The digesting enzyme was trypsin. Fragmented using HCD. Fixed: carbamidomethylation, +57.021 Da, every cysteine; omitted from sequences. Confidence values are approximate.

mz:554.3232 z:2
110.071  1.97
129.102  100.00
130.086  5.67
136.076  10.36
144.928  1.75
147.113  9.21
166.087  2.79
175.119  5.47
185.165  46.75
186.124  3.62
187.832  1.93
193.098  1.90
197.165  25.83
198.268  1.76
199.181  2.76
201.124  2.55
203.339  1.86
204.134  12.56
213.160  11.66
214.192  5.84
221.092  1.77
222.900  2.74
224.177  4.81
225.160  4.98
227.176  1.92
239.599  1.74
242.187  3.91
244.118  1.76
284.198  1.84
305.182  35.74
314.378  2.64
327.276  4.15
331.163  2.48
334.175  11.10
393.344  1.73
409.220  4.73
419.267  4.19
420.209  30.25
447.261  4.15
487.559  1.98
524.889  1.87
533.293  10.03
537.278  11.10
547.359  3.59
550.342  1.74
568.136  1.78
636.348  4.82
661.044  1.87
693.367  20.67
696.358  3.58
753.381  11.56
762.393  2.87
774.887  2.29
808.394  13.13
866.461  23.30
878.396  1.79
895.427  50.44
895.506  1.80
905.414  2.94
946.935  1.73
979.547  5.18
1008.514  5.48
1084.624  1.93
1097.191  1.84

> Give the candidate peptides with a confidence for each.
KILGYIN(deam)TGK
Conf.: confident
Not ruled out: nothing close

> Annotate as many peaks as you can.
147.113 y1+
204.134 y2+
305.182 y3+
420.209 y4+
533.293 y5+
696.358 y6+
753.381 y7+
866.461 y8+
979.547 y9+
242.187 b2+
129.102 y1-H2O+
130.086 y1-NH3+
186.124 y2-H2O+
224.177 b2-H2O+
225.160 b2-NH3+
214.192 a2+
327.276 a3+
284.198 int(ILG)
334.175 int(LGY)
447.261 int(ILGY)
136.076 imm. Y

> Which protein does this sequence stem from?
Aldehyde dehydrogenase, mitochondrial (ALDH2, P05091), residues 369 to 378.

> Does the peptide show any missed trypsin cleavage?
The sequence shows 1: after K1.

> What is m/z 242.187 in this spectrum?
At m/z 242.187: b2+, corresponding to the first 2 residues (KI), charge 1+.

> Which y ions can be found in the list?
y1, y2, y3, y4, y5, y6, y7, y8 and y9.